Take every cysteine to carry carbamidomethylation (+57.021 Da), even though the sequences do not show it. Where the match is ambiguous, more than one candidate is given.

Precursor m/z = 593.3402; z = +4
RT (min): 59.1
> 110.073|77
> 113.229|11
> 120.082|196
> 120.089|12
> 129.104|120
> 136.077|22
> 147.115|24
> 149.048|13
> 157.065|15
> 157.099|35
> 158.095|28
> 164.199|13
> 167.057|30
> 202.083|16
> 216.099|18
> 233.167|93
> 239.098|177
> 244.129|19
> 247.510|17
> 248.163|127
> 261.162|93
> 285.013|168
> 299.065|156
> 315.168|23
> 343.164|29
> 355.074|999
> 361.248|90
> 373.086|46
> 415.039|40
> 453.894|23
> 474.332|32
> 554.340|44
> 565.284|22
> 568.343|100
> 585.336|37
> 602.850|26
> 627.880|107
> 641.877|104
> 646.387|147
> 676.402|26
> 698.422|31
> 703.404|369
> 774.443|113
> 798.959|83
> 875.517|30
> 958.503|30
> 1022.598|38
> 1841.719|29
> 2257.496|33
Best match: GVSYRKAIFIFLSNAGGDLITK (99%)
Chemical formula: C110H176N28O30; Calculated mass: 2369.3107 Da; Error: +8.8 ppm; Intensity explained: 48%; Source protein: Torsin-1B (TOR1B, O14657); Residues: 202-223; Species: Homo sapiens; Order not shown by the fragments: G1-V2, Y4-I8, S13-N14, G17-D18
Fragment ions: y(1)+ (147.115); y(2)+ (248.163); y(3)+ (361.248); y(4)+ (474.332); y(6)+ (646.387); y(7)+ (703.404); y(8)+ (774.443); b(2)+ (157.099); b(3)+ (244.129); b(8)+ (875.517); b(9)+ (1022.598); b(10)++ (568.343); b(11)++ (641.877); b(12)++ (698.422); b(14)++ (798.959); y(10)-NH3+ (958.503); a(2)+ (129.104); int SN (202.083); int IF-CO (233.167); int IF (261.162); int LSN (315.168); int GGDL (343.164); imm F (120.082); imm Y (136.077)

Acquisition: The sample under study is from Homo sapiens. Fragment ions were generated by HCD.